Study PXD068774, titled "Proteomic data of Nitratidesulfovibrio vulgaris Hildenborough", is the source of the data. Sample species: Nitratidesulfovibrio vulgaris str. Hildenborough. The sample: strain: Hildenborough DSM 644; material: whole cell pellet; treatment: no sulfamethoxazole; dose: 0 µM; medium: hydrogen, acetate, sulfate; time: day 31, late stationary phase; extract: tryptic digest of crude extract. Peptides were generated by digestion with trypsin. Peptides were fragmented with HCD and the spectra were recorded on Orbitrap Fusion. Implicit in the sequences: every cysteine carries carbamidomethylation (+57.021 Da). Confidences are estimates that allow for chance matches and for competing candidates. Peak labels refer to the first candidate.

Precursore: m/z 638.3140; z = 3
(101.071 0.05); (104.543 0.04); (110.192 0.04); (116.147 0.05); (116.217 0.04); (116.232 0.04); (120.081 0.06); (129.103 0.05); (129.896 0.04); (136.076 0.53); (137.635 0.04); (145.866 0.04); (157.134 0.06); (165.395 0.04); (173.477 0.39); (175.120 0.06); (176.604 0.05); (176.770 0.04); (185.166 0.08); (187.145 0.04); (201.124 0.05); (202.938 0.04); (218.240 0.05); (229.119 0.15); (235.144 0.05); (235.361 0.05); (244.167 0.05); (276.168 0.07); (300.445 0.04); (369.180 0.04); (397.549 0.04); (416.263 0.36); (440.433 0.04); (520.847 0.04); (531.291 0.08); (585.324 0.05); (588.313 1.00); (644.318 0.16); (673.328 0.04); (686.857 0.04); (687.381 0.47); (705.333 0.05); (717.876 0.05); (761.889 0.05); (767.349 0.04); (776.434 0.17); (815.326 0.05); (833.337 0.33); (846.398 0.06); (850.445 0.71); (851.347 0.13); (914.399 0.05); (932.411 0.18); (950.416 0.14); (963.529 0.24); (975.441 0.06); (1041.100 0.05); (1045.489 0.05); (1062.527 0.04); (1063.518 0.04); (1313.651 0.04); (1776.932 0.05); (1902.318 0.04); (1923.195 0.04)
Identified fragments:
y_1 +R 175.12
y_4 +GIA 416.26
y_5 +D 531.29
y_6 +G 588.31
y_7 +V 687.38
y_8 +Y 850.45
y_9 +L 963.53
b_2 +VE 229.12
b_8 851.35
b_9 +V 950.42
b_8-H2O 833.34
b_9-H2O 932.41
b_10-H2O 1045.49
a_2 201.12
Y immonium 136.08
ID: VEM[Oxidation]SETGTVLYVGDGIAR
Confidence: 99%
Mods: oxidation on M3 | Chemical formula: C81H133N21O30S | Mass error: -2.4 ppm | Matched intensity: 61% | Bond coverage: 9 of 17